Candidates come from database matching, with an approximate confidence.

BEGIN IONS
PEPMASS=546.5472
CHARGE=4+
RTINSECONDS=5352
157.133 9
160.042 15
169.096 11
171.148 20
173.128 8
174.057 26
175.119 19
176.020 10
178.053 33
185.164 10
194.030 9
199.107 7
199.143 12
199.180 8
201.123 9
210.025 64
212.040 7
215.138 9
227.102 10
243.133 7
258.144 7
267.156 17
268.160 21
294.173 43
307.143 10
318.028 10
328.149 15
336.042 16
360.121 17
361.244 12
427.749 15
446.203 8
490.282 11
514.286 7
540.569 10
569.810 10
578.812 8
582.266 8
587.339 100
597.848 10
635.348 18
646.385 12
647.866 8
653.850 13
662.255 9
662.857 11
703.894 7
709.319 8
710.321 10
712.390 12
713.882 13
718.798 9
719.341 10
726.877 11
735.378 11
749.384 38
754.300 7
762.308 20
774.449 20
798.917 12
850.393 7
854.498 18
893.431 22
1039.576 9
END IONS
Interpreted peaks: no ion series assigned
Putative IDs: no reliable match

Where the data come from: Species listed for the study: Homo sapiens and Mus musculus. The peptides come from proteins digested with trypsin. Mass spectrometer used: Q Exactive.